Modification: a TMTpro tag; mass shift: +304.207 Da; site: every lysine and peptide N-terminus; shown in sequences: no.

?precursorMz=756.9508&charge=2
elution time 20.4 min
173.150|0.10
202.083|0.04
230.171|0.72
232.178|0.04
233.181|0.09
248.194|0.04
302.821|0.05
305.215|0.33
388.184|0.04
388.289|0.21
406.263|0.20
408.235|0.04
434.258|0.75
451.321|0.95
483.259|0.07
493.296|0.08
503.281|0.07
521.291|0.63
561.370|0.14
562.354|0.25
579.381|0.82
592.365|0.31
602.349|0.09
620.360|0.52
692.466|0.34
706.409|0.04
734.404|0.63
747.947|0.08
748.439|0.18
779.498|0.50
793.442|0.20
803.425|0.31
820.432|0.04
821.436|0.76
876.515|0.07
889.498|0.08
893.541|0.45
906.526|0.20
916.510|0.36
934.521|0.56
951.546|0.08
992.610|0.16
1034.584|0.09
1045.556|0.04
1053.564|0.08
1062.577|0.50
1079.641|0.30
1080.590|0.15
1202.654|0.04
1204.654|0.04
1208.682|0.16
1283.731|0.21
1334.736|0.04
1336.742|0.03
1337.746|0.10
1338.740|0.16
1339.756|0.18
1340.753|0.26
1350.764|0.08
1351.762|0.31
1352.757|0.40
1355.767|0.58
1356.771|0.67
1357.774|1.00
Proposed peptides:
1. ESVNSIQK (very strong, 99%)
Chemical formula: C53[13C]14H115N13[15N]4O21 | Precursor error: +4.4 ppm | Explained intensity: 64% | Cleavages seen: 7 of 7 | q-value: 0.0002 | Protein match: Carnitine O-acetyltransferase (Crat, P47934) | Position in protein: 274-281 | Organism: Mus musculus | Precursor neutral mass: 1511.887 Da | Order taken from the database: none
Matched peaks:
173.150|0.10 [?]
202.083|0.04 [internal-NS]
230.171|0.72 [?]
232.178|0.04 [?]
233.181|0.09 [?]
248.194|0.04 [?]
302.821|0.05 [?]
305.215|0.33 [intact tag]
388.184|0.04 [internal-SVNS]
388.289|0.21 [?]
406.263|0.20 [a1]
408.235|0.04 [?]
434.258|0.75 [b1]
451.321|0.95 [y1]
483.259|0.07 [?]
493.296|0.08 [a2]
503.281|0.07 [b2-H2O]
521.291|0.63 [b2]
561.370|0.14 [y2-H2O]
562.354|0.25 [y2-NH3]
579.381|0.82 [y2]
592.365|0.31 [a3]
602.349|0.09 [b3-H2O]
620.360|0.52 [b3]
692.466|0.34 [y3]
706.409|0.04 [a4]
734.404|0.63 [b4]
747.947|0.08 [precursor-H2O^2]
748.439|0.18 [precursor-NH3^2]
779.498|0.50 [y4]
793.442|0.20 [a5]
803.425|0.31 [b5-H2O]
820.432|0.04 [?]
821.436|0.76 [b5]
876.515|0.07 [y5-NH3]
889.498|0.08 [?]
893.541|0.45 [y5]
906.526|0.20 [a6]
916.510|0.36 [b6-H2O]
934.521|0.56 [b6]
951.546|0.08 [?]
992.610|0.16 [y6]
1034.584|0.09 [a7]
1045.556|0.04 [b7-NH3]
1053.564|0.08 [?]
1062.577|0.50 [b7]
1079.641|0.30 [y7]
1080.590|0.15 [?]
1202.654|0.04 [?]
1204.654|0.04 [?]
1208.682|0.16 [?]
1283.731|0.21 [?]
1334.736|0.04 [?]
1336.742|0.03 [?]
1337.746|0.10 [?]
1338.740|0.16 [?]
1339.756|0.18 [?]
1340.753|0.26 [?]
1350.764|0.08 [?]
1351.762|0.31 [?]
1352.757|0.40 [?]
1355.767|0.58 [?]
1356.771|0.67 [?]
1357.774|1.00 [?]

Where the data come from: Sample species: Mus musculus. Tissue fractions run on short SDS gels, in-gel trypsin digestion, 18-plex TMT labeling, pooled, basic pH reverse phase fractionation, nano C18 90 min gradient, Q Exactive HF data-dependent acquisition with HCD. Conditions of this sample: material: heart tissue; fraction: 31. The proteins were cleaved with trypsin. Run on Q Exactive HF, fragmented with HCD.